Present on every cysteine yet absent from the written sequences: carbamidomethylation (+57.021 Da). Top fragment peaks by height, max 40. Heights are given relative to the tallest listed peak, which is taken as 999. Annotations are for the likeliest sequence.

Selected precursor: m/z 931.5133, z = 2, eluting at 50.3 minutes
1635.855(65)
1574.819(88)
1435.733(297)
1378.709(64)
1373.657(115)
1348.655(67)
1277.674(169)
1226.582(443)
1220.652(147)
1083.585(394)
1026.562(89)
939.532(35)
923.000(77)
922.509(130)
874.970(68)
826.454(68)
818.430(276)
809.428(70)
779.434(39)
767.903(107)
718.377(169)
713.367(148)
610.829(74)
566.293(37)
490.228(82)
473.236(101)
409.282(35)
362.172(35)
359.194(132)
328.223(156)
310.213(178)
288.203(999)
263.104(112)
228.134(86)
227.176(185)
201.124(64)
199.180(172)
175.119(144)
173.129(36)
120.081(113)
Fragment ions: {"120.081": "imm. F", "173.129": "internal-TV-CO", "175.119": "y1", "199.180": "a2", "201.124": "internal-TV", "227.176": "b2", "288.203": "y2", "310.213": "b3-H2O", "328.223": "b3", "359.194": "internal-TVGT", "409.282": "b4-H2O", "566.293": "y4", "610.829": "y10++", "713.367": "y5", "718.377": "y13++", "767.903": "y14++", "779.434": "b8", "809.428": "y6-NH3", "818.430": "y15++", "826.454": "y6", "874.970": "y16++", "922.509": "p-H2O++", "923.000": "p-NH3++", "939.532": "y7", "1026.562": "y8", "1083.585": "y9", "1220.652": "y10", "1277.674": "y11", "1378.709": "y12", "1435.733": "y13", "1574.819": "b15", "1635.855": "y15"}
Top hit: IITVGTGHGSLLFYDIR, probability 0.99
Modified residues: none
Calculated mass: 1861.0098 Da
Matched intensity: 82%
Cleavages seen: 15 of 16
Taxon: Homo sapiens

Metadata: The specimen is from Homo sapiens. Fragmentation was carried out by HCD.